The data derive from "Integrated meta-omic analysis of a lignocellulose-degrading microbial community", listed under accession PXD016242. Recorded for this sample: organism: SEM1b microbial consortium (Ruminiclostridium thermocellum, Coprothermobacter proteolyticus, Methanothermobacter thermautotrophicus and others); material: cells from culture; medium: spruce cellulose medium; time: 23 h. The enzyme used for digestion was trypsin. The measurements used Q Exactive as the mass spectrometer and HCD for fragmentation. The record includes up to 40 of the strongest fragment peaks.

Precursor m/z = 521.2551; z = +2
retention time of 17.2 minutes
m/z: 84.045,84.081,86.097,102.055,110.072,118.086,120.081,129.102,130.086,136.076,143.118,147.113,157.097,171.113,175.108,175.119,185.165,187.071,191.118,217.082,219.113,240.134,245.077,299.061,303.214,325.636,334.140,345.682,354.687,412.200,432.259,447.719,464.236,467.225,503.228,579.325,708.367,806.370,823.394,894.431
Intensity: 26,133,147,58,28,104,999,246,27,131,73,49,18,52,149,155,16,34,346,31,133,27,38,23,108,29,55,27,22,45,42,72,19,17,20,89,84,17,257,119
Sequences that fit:
#1 FADEFEKR (prob. 0.99)
Modifications: none
Calculated mass: 1040.4927 Da
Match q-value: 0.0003
Precursor neutral mass: 1040.496 Da
Residues the ladder does not order: none
Ion assignments:
84.045  imm. E-H2O
84.081  imm. K-NH3
102.055  imm. E
120.081  imm. F
175.119  y(1)+
187.071  int(AD)
191.118  a(2)+
217.082  int(DE-CO)
219.113  b(2)+
245.077  int(DE)
303.214  y(2)+
334.140  b(3)+
345.682  y(5)-H2O++
354.687  y(5)++
412.200  y(6)++
432.259  y(3)+
447.719  y(7)++
579.325  y(4)+
708.367  y(5)+
806.370  y(6)-NH3+
823.394  y(6)+
894.431  y(7)+